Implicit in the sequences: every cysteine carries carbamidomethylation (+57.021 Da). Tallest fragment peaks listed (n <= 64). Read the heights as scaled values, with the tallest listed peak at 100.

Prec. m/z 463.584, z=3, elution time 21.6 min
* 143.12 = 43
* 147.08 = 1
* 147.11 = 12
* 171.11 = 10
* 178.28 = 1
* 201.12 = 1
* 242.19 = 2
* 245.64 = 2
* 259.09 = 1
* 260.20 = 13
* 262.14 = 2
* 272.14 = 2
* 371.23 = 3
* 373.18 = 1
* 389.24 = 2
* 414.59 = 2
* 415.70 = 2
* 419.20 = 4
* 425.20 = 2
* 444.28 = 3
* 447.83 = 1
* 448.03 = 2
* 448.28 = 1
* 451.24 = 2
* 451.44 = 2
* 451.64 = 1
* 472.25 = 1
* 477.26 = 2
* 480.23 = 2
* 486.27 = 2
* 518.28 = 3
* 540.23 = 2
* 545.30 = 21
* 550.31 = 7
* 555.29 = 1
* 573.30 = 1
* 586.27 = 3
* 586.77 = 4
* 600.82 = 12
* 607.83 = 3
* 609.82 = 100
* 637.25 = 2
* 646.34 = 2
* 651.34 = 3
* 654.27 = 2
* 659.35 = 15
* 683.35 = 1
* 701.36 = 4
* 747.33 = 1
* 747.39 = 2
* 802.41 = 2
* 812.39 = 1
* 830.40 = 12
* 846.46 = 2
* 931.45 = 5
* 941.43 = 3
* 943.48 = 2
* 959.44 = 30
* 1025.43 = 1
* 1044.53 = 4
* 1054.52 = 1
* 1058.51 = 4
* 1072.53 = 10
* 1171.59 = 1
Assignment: AVESRVTQEEIK, probability 99%
Elemental formula: C58H101N17O22; Intensity explained: 63%; Backbone bonds with an ion: 10 of 11; Neutral mass: 1387.730 Da
Ion assignments: 143.12: a2, 147.11: y1, 171.11: b2, 201.12: internal VT, 242.19: y2-H2O, 259.09: internal EE, 260.20: y2, 371.23: y3-H2O, 373.18: internal ESR, 389.24: y3, 472.25: internal VESR, 518.28: y4, 545.30: y9^2, 600.82: y10-H2O^2, 609.82: y10^2, 646.34: y5, 659.35: y11^2, 747.39: y6, 846.46: y7

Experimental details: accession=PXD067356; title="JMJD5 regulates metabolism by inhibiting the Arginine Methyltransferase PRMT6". Species listed for the study: Homo sapiens and Mus musculus. Sample conditions: genotype: JMJD5 catalytically dead mutant. Peptides were produced with trypsin as the protease. Fragmentation was carried out by HCD, with Orbitrap Fusion Lumos as the instrument.